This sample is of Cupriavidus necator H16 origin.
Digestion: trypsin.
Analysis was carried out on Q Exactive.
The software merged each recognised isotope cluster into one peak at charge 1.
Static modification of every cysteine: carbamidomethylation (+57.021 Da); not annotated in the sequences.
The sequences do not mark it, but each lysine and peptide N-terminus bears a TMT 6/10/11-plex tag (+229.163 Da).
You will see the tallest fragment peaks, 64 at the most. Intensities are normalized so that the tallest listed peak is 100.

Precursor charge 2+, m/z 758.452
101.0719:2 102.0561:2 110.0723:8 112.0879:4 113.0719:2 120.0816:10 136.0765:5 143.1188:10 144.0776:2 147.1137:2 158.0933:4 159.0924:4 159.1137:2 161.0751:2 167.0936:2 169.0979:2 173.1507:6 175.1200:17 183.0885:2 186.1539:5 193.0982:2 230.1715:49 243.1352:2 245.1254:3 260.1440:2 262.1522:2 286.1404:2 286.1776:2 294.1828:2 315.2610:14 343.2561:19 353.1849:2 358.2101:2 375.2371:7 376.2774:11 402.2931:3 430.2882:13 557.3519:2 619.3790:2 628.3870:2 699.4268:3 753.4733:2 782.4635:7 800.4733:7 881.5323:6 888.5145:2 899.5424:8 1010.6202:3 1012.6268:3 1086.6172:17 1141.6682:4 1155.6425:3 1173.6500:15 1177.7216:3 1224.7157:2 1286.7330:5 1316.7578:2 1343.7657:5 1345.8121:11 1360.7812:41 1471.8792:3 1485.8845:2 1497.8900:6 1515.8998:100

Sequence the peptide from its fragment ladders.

Precursor (2+) at m/z 758.452: neutral mass 1514.889 Da.

y-ion series, C-terminus onward, starting at 19.018 (water plus a proton):
y1 175.1200: +156.1022 = R
y2 262.1522: +87.0322 = S
y3 375.2371: +113.0849 = L/I
y ion 888.5145: +513.2774 = residues left unassigned
y ion 1086.6172: +198.1027 = possibly P + T
y ion 1173.6500: +87.0328 = S
Whole peptide (MH+) minus the last y ion: 342.25 = L/I with the terminal +229.16

b fragments, read from the N-terminus, starting with one proton (1.007):
b1 343.2561: +342.2488 = L/I with the terminal +229.16
b2 430.2882: +87.0321 = S
b4 628.3870: +198.0988 = possibly P + T
b5 699.4268: +71.0398 = A
b6 800.4733: +101.0465 = T
b7 899.5424: +99.0691 = V
b8 1012.6268: +113.0844 = L/I
b9 1141.6682: +129.0414 = E
Gap between the last b ion and the whole peptide (MH+, less water): 356.22 = residues left unassigned

Putting the steps together: LS(198.0988 Da)ATVLELSR. This is not a full sequence. Any L could be I.

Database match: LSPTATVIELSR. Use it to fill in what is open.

- PT: calculated 198.100, observed 198.0988
Total: 1514.887 Da calculated, 1514.889 Da from the precursor.

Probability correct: 99%
Explained peaks: {"y1": 175.1200, "y2": 262.1522, "y3": 375.2371, "y8": 888.5145, "y10": 1086.6172, "y11": 1173.6500, "b1": 343.2561, "b2": 430.2882, "b4": 628.3870, "b5": 699.4268, "b6": 800.4733, "b7": 899.5424, "b8": 1012.6268, "b9": 1141.6682, "y1-NH3": 158.0933, "y2-NH3": 245.1254, "y3-NH3": 358.2101, "y11-H2O": 1155.6425, "b6-H2O": 782.4635, "b7-H2O": 881.5323, "a1": 315.2610, "a2": 402.2931, "parent": 1515.8998, "int. SPT": 286.1404, "immonium E": 102.0561, "immonium R-NH3": 112.0879, "intact tag": 230.1715}